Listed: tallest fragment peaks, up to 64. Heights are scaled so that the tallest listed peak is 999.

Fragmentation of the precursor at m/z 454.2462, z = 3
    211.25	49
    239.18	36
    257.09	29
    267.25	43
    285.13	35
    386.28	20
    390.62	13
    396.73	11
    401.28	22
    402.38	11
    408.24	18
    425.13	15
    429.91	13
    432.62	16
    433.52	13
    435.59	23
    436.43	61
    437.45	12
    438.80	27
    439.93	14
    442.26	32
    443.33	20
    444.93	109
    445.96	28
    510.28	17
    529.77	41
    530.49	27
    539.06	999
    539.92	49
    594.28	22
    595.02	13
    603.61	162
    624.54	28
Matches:
1) (ac)-LEGTFTRLPER [0.85]
Mods: acetylation on the N-terminus
Molecular formula: C60H97N17O19
Calculated mass: 1359.7147 Da
Error: +1.5 ppm
Share of listed intensity explained: 62%
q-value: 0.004
Protein: Small ribosomal subunit protein uS4 (rpsD, P21466)
Species: Bacillus subtilis
Neutral mass: 1359.717 Da
Ion assignments: 267.25 b2-H2O, 285.13 b2, 401.28 y3, 539.06 y9^2, 603.61 y10^2

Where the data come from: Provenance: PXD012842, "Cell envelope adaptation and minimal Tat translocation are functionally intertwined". Sample from Bacillus subtilis subsp. subtilis. Proteolytic enzyme: trypsin. Data were collected with CID fragmentation on LTQ Orbitrap. Expect fragment mass errors of up to 0.5 m/z.